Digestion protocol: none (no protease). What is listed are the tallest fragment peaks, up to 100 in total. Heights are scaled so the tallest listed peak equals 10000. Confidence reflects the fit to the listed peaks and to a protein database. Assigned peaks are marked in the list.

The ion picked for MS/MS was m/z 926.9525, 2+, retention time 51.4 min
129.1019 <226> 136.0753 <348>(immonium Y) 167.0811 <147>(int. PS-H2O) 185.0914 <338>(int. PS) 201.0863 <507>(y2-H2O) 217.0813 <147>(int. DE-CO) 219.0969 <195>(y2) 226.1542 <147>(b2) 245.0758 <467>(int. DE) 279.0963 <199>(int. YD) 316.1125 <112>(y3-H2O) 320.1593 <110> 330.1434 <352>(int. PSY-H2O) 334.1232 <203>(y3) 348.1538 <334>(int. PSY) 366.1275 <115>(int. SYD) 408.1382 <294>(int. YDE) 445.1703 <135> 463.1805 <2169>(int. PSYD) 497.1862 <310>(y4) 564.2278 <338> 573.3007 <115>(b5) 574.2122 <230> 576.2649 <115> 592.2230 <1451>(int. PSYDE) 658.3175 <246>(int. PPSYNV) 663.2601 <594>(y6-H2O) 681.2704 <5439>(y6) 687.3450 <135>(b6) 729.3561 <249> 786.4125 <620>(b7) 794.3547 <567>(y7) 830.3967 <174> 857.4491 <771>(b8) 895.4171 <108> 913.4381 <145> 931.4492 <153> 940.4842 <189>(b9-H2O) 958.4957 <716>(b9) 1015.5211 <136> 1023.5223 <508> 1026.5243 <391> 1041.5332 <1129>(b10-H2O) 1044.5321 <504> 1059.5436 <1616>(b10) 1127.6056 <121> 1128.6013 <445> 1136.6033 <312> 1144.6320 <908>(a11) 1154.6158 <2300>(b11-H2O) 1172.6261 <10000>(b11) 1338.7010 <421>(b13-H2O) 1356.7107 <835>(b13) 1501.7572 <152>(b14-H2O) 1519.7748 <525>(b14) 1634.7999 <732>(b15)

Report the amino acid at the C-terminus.
A = alanine.

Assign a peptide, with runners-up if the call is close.
1) KPPSYNVATTLPSYDEA: 99%

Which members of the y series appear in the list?
y2, y3, y4, y6 and y7.

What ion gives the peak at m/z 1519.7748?
Ion: b14. m/z: 1519.7748. Corresponds to the first 14 residues (KPPSYNVATTLPSY), charge 1+.